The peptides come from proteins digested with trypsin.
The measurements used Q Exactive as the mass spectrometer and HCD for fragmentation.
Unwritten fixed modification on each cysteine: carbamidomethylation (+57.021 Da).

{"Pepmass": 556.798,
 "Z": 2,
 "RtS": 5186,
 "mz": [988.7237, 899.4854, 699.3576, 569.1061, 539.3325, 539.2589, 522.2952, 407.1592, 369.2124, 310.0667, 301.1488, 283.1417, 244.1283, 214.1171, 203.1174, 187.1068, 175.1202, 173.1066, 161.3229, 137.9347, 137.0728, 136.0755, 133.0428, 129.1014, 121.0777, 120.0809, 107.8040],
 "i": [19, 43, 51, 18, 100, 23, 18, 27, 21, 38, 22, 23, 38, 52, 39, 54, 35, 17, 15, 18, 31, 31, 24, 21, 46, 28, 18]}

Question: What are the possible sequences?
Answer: {"VNSLCPGPLR": "99%"}

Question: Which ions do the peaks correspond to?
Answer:
- 133.0428: imm(C(cam))
- 175.1202: y1
- 214.1171: b2
- 283.1417: b3-H2O
- 301.1488: b3
- 522.2952: y5-NH3
- 539.3325: y5
- 699.3576: y6
- 899.4854: y8

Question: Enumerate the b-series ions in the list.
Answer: b2 and b3.

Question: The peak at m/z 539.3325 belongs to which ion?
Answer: Peak m/z 539.3325 -> y5: the last 5 residues (PGPLR), charge 1+.

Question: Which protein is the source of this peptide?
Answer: Uncharacterized protein (LOC112294659, A0A2K1J472), residues 231 to 240.

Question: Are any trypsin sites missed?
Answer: Missed cleavages: none.